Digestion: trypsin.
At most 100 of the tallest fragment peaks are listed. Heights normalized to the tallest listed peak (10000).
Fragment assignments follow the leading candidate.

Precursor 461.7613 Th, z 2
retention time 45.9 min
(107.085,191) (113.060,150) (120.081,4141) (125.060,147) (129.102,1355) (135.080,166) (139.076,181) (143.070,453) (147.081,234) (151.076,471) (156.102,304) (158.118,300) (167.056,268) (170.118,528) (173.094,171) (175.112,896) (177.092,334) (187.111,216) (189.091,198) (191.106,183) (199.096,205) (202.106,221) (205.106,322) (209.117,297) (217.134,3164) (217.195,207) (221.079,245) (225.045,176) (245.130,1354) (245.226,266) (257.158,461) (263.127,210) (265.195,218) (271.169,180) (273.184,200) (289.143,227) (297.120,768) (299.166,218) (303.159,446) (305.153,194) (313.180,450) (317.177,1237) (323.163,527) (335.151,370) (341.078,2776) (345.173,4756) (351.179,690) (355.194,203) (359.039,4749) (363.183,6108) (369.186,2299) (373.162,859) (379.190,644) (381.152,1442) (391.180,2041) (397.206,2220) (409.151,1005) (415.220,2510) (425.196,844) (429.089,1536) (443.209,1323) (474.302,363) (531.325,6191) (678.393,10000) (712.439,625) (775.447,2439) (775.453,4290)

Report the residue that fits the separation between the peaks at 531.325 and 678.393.
Subtraction gives 147.068, which matches the residue mass of phenylalanine (F) (147.068).

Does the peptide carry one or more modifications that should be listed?
No.

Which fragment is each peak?
474.302 y4, 531.325 y5 +G, 678.393 y6 +F, 775.447 y7 +P, 245.130 b2 +FP, 257.158 y2-NH3, 217.134 a2, 120.081 imm. F

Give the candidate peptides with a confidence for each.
{"FPFGSLVR": "fairly high"}

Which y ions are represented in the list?
y4, y5, y6 and y7.

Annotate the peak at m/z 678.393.
The ion y6 accounts for m/z 678.393: the last 6 residues (FGSLVR), charge 1+.